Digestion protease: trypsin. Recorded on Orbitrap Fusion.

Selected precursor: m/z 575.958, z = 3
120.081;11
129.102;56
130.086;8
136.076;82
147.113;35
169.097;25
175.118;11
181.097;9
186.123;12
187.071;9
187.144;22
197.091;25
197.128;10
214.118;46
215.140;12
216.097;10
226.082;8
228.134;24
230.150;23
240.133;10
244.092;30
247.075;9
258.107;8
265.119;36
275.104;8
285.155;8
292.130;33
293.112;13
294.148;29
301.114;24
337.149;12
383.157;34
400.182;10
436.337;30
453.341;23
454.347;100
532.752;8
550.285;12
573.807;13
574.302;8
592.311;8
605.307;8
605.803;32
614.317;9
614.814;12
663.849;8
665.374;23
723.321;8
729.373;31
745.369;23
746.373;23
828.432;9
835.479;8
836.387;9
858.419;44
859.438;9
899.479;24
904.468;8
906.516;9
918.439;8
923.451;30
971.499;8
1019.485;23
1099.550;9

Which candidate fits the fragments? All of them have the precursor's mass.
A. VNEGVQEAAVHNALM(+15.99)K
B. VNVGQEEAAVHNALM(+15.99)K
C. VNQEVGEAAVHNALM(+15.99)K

Answer: A
Per candidate, the matched b and y ions number 12 for A, 10 for B and 9 for C.

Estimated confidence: 99%
Labelled peaks: 129.102 [y1-18]; 214.118 [b2]; 147.113 [y1]; 383.157 [b4-17]; 605.803 [y11-17^2]; 729.373 [y6]; 294.148 [y2]; 197.091 [b2-17]; 301.114 [internal-NEG]; 899.479 [y8]; 230.150 [y2-64]; 665.374 [y6-64]; 550.285 [y10^2]; 614.814 [y11^2 iso1]; 186.123 [a2]; 400.182 [b4]; 1099.550 [y10]; 614.317 [y11^2]; 828.432 [y7]; 906.516 [y9-64]; 605.307 [y11-18^2]; 835.479 [y8-64]; 592.311 [y5]; 663.849 [y12^2]; 285.155 [internal-GVQ]; 130.086 [y1-17]